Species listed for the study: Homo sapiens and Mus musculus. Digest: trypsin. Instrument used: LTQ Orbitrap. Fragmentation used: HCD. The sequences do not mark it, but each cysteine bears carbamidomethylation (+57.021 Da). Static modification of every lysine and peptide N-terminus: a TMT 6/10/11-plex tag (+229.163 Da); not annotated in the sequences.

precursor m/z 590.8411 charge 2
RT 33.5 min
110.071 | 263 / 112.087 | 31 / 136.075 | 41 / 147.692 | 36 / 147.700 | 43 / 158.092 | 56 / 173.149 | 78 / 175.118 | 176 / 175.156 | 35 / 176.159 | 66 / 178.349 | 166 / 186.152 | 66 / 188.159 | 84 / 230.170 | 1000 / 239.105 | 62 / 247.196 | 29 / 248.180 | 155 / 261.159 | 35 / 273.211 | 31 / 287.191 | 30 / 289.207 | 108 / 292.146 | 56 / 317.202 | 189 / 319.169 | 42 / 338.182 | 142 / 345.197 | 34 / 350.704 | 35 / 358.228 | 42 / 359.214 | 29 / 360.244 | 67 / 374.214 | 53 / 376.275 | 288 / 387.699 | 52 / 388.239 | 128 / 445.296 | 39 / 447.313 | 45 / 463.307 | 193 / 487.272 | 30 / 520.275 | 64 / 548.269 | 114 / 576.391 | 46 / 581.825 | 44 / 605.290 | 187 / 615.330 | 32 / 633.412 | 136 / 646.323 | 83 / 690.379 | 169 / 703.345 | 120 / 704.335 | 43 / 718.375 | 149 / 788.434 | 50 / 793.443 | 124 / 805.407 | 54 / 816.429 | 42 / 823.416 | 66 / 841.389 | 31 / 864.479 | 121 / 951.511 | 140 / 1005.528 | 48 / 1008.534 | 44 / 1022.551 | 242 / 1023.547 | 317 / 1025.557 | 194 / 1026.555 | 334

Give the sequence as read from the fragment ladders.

The 2+ precursor ion, m/z 590.8411, has neutral mass 1179.668 Da.

y ladder, read from the C-terminal end, beginning with water plus a proton (19.018):
y1 376.275: +357.257 = K(+229.16)
y2 463.307: +87.032 = S
y3 576.391: +113.084 = L/I
y4 633.412: +57.021 = G
y5 793.443: +160.031 = C(+57.02)
y6 864.479: +71.036 = A
From the final y ion to the full peptide (MH+): 316.20 = S with the terminal +229.16

b series read N-terminus first; origin at a proton (1.007):
b1 317.202: +316.195 = S with the terminal +229.16
b2 388.239: +71.037 = A
b3 548.269: +160.030 = C(+57.02)
b4 605.290: +57.021 = G
b5 718.375: +113.085 = L/I
b6 805.407: +87.032 = S
What is left from the last b ion to MH+ less water: 357.26 = K(+229.16)

SACGLSK, calculated mass 1179.669 Da, is the peptide that was matched. The steps do not tell L from I, so the letters chosen there are not shown by the ladders.

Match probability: 0.99
Fragment ions:
- 230.170: intact tag
- 376.275: y1
- 463.307: y2
- 317.202: b1
- 605.290: b4
- 690.379: a5
- 718.375: b5
- 633.412: y4
- 388.239: b2
- 793.443: y5
- 864.479: y6
- 548.269: b3
- 289.207: a1
- 360.244: a2
- 520.275: a3
- 805.407: b6
- 576.391: y3
- 445.296: y2-18